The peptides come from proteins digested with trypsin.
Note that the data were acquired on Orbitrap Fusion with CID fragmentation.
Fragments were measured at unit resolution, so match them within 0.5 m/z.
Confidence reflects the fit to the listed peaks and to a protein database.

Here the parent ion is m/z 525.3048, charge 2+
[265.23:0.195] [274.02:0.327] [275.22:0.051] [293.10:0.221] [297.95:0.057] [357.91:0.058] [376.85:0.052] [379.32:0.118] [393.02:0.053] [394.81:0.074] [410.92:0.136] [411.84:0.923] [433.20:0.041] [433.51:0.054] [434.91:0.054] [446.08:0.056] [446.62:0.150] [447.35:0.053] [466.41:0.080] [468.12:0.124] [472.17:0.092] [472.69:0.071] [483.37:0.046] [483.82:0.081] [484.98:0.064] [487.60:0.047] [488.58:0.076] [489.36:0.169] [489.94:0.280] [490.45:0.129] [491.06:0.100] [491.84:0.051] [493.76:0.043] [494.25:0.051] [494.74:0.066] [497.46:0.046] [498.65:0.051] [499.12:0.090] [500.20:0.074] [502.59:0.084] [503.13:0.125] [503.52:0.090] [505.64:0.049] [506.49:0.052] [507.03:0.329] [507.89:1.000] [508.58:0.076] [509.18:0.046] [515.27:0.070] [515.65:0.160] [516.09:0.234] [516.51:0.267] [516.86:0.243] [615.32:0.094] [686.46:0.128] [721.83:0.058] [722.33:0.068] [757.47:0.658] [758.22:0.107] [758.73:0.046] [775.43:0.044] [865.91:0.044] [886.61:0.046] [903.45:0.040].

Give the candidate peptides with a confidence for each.
YEAAQVLKK
Confidence: firm, 99%
Alternatives: none

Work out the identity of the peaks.
y5 = 615.32 | y6 = 686.46 | y7 = 757.47 | y7^2 = 379.32 | b2 = 293.10 | b7 = 775.43 | b8 = 903.45 | b7-NH3 = 758.22 | a2 = 265.23 | prec-H2O^2 = 516.51

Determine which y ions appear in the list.
y5, y6 and y7.

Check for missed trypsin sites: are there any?
After K8; 1 in total.